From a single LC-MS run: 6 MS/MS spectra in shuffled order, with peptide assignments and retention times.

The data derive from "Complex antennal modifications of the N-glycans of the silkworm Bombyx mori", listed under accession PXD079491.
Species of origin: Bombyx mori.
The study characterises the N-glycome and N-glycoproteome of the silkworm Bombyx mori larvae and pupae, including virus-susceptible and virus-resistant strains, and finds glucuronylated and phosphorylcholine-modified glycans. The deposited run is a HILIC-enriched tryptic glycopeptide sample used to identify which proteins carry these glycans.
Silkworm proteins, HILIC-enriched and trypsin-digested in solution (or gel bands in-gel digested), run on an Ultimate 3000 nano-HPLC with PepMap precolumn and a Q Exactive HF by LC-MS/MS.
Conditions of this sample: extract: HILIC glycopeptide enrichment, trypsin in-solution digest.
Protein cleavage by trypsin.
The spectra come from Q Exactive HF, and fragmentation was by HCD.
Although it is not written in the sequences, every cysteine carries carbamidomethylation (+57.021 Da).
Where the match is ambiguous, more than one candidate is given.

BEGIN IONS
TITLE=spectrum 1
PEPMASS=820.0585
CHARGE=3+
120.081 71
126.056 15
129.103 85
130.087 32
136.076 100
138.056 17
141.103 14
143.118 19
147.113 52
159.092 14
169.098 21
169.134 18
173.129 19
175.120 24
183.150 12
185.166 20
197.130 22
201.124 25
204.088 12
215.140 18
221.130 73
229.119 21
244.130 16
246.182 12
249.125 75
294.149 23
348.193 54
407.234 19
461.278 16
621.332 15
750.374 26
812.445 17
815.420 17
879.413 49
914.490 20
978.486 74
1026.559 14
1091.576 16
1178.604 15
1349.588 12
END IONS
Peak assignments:
147.11  y1 +K
294.15  y2 +M[Oxidation]
407.23  y3 +L
621.33  y5 +DV
750.37  y6 +E
879.41  y7 +E
978.49  y8 +V
1091.58  y9 +I
1178.60  y10 +S
249.13  b2 +TF
348.19  b3 +V
461.28  b4 +I
129.10  y1-H2O
130.09  y1-NH3
815.42  y7-CH4SO
914.49  y8-CH4SO
1349.59  b13-H2O
221.13  a2
173.13  int. SI-CO
197.13  int. IT-H2O
201.12  int. SI
215.14  int. IT
229.12  int. VE
120.08  imm(F)
First choice: TFVITTDSDGNESIVEEDVLM[Oxidation]K, probability 0.99
Recorded at 143.2 min

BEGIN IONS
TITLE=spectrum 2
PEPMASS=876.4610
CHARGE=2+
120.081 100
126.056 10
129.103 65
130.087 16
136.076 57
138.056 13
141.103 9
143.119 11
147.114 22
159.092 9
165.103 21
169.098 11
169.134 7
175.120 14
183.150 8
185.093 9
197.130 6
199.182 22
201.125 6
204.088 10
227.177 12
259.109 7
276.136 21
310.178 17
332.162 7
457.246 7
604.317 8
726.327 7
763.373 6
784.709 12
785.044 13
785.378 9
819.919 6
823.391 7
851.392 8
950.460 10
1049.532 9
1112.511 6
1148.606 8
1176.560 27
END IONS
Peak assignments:
147.11  y1 +K
310.18  y2 +Y
457.25  y3 +F
604.32  y4 +F
763.37  y12²⁺
819.92  y13²⁺ +L
227.18  b2 +IL
851.39  b7
950.46  b8 +V
1049.53  b9 +V
1148.61  b10 +V
129.10  y1-H2O
130.09  y1-NH3
199.18  a2
120.08  imm(F)
136.08  imm(Y)
First choice: ILEENDHVVVFFYK, probability 0.99
Recorded at 144.6 min

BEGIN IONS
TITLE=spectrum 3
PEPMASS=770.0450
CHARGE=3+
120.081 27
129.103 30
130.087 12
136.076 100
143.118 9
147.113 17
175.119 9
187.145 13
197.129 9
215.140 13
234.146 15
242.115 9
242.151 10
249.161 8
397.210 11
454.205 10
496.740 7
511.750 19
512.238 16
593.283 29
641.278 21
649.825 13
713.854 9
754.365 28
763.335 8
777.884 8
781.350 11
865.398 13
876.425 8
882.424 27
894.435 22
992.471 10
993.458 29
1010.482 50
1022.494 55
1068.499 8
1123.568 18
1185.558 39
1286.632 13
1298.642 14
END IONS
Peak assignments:
147.11  y1 +K
234.15  y2 +S
397.21  y3 +Y
512.24  y4 +D
641.28  y5 +E
754.37  y6 +L
882.42  y7 +Q
1010.48  y8 +Q
1123.57  y9 +I
1286.63  y10 +Y
454.21  b4
781.35  b7 +PET
894.44  b8 +L
1022.49  b9 +Q
511.75  b9²⁺
1185.56  b10 +Y
593.28  b10²⁺
1298.64  b11 +I
649.83  b11²⁺
713.85  b12²⁺ +Q
777.88  b13²⁺ +Q
129.10  y1-H2O
130.09  y1-NH3
865.40  y7-NH3
992.47  y8-H2O
993.46  y8-NH3
496.74  y8-H2O²⁺
763.34  b7-H2O
876.43  b8-H2O
187.15  int. TL-CO
197.13  int. TL-H2O
215.14  int. TL
242.15  int. LQ
136.08  imm(Y)
First choice: TSQHPETLQYIQQLEDYSK, probability 0.99
Recorded at 140.4 min

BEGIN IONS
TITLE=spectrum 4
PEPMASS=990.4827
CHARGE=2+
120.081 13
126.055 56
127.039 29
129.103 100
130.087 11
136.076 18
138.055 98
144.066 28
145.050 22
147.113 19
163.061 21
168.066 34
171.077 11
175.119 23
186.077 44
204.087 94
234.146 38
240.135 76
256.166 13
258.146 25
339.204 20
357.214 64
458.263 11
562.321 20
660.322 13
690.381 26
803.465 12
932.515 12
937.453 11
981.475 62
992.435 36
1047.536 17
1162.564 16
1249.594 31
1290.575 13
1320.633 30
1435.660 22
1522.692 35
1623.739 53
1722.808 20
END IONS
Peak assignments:
147.11  y1 +K
234.15  y2 +S
562.32  y5 +NTI
690.38  y6 +Q
803.47  y7 +I
932.52  y8 +E
1047.54  y9 +D
1162.56  y10 +D
1249.59  y11 +S
1320.63  y12 +A
1435.66  y13 +D
1522.69  y14 +S
1623.74  y15 +T
1722.81  y16 +V
258.15  b2 +EK
357.21  b3 +V
458.26  b4 +T
660.32  b6 +SD
1290.58  b12
129.10  y1-H2O
130.09  y1-NH3
240.14  b2-H2O
339.20  b3-H2O
981.48  prec-H2O²⁺
First choice: EKVTSDASDDEIQNTISK, probability 0.99
Recorded at 71.6 min

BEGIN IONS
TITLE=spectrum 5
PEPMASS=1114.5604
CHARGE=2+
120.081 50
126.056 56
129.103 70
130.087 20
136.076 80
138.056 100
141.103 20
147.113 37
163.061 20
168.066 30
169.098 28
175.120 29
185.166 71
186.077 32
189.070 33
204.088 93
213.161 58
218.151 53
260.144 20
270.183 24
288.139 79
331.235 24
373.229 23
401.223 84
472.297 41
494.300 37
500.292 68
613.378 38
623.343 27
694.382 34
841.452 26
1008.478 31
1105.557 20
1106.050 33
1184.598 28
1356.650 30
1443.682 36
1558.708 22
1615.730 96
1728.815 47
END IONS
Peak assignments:
147.11  y1 +K
218.15  y2 +A
331.24  y3 +I
494.30  y4 +Y
623.34  y5 +E
694.38  y6 +A
841.45  y7 +F
1184.60  y10 +TNQ
1356.65  y12 +GD
1443.68  y13 +S
1558.71  y14 +D
1615.73  y15 +G
1728.82  y16 +I
1008.48  y19²⁺ +MGV
213.16  b2 +LV
401.22  b4 +MG
500.29  b5 +V
613.38  b6 +I
129.10  y1-H2O
130.09  y1-NH3
185.17  a2
373.23  a4
472.30  a5
1105.56  prec-H2O²⁺
1106.05  prec-NH3²⁺
189.07  int. MG
270.18  int. GVI
288.14  int. VMG
120.08  imm(F)
136.08  imm(Y)
First choice: LVMGVIGDSGDTNQFAEYIAK, probability 0.99
Recorded at 158.7 min

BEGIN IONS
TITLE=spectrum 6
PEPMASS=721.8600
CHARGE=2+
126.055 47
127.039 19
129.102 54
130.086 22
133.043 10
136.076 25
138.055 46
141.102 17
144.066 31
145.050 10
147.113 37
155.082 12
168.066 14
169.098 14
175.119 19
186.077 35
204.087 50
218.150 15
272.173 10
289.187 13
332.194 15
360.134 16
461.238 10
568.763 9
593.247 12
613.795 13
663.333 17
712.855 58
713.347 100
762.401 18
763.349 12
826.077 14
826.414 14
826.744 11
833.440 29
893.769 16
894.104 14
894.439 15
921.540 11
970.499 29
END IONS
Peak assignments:
147.11  y1 +K
218.15  y2 +A
289.19  y3 +A
663.33  y7
762.40  y8 +V
833.44  y9 +A
970.50  y10 +H
360.13  b3 +QAC
129.10  y1-H2O
130.09  y1-NH3
613.80  y12-NH3²⁺
593.25  b5-NH3
568.76  b11-H2O²⁺
712.86  prec-H2O²⁺
713.35  prec-NH3²⁺
133.04  imm(C(cam))
First choice: QACIHAVTGTDAAK, probability 0.99
Recorded at 42.9 min